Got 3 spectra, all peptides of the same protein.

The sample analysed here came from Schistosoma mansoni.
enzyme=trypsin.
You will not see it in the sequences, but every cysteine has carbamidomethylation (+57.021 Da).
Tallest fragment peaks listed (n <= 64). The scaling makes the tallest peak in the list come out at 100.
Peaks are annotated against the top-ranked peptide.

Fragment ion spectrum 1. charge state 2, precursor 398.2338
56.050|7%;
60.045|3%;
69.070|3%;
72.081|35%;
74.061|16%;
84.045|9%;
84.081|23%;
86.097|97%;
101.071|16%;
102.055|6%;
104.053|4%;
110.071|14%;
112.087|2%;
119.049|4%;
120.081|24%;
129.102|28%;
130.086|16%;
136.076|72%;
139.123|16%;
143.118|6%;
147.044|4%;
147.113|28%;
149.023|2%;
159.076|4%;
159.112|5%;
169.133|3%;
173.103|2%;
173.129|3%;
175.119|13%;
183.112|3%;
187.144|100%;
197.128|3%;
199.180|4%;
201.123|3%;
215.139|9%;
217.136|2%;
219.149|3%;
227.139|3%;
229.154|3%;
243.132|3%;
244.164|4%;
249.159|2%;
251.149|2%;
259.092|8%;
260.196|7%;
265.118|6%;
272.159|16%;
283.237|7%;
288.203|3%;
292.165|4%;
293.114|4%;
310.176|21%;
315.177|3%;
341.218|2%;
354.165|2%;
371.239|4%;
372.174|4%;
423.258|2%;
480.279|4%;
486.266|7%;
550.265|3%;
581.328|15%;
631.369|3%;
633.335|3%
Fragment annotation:
147.11 y1+
310.18 y2+
423.26 y3+
480.28 y4+
581.33 y5+
215.14 b2+
129.10 y1-H2O+
130.09 y1-NH3+
292.17 y2-H2O+
197.13 b2-H2O+
74.06 a1+
187.14 a2+
159.08 int(TG)
272.16 int(ITG)
84.08 K-NH3 immonium
86.10 L/I immonium
136.08 Y immonium
Top hit: TITGLYK [0.99]

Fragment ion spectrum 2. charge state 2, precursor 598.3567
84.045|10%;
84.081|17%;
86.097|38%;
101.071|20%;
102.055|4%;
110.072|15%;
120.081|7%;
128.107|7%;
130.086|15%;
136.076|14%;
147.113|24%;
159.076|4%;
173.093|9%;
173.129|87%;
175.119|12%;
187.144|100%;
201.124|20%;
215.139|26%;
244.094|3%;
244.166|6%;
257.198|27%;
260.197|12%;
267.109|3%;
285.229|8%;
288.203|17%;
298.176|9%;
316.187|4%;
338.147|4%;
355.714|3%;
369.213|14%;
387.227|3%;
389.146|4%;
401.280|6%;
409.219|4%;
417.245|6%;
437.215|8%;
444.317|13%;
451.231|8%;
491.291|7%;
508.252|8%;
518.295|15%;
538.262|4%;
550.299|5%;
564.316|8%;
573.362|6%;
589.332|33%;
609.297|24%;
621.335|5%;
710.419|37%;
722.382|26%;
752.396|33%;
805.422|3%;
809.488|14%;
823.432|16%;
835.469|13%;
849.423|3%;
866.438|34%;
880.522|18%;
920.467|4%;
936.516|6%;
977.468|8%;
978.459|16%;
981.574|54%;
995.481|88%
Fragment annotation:
147.11 y1+
260.20 y2+
444.32 y4+
573.36 y5+
710.42 y6+
355.71 y6++
809.49 y7+
880.52 y8+
981.57 y9+
491.29 y9++
215.14 b2+
316.19 b3+
387.23 b4+
752.40 b7+
823.43 b8+
936.52 b9+
130.09 y1-NH3+
298.18 b3-H2O+
369.21 b4-H2O+
805.42 b8-H2O+
187.14 a2+
173.09 int(TA)
267.11 int(HE)
338.15 int(HEA)
409.22 int(TAVH)
437.22 int(AVHE)
451.23 int(HEAI)
84.05 E-H2O immonium
84.08 K-NH3 immonium
86.10 L/I immonium
102.06 E immonium
110.07 H immonium
Top hit: TLTAVHEAILK [0.99]
Likely co-fragmented peptide: TVENYATEIR, 2+, precursor 598.30. Ions: y1+ 175.12, b2+ 201.12, y2+ 288.20, y3+ 417.25, y4+ 518.30, y5+ 589.33, y7+ 866.44, y8+ 995.48

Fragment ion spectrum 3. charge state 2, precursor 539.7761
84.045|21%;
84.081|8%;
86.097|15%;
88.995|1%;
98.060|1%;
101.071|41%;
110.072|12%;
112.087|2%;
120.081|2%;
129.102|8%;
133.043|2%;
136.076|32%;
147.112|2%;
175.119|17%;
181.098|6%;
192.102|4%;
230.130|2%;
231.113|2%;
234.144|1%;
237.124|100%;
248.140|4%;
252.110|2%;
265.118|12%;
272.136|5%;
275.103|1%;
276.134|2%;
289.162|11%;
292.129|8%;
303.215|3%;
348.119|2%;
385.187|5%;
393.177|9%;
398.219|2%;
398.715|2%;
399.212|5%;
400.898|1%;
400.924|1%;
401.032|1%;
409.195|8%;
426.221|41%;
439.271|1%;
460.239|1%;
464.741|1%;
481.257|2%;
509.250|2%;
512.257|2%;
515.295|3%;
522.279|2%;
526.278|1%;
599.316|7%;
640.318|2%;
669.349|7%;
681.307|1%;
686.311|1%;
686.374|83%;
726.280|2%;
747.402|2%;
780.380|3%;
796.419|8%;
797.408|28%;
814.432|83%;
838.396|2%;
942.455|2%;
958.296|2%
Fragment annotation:
175.12 y1+
289.16 y2+
426.22 y3+
686.37 y5+
814.43 y6+
265.12 b2+
393.18 b3+
272.14 y2-NH3+
409.20 y3-NH3+
522.28 y4-NH3+
669.35 y5-NH3+
797.41 y6-NH3+
237.12 a2+
248.14 int(QF-CO)
252.11 int(HN)
276.13 int(QF)
292.13 int(YQ)
398.22 int(FIH)
526.28 int(QFIH)
84.05 Q-NH3 immonium
86.10 L/I immonium
101.07 Q immonium
110.07 H immonium
112.09 R-NH3 immonium
120.08 F immonium
136.08 Y immonium
Top hit: TYQFIHNR [0.99]

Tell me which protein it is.
40S ribosomal protein S7 (G4VDK2).

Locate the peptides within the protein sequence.
TYQFIHNR (77-84), TLTAVHEAILK (127-137), TITGLYK (178-184).

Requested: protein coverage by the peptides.
26/200 residues (13%).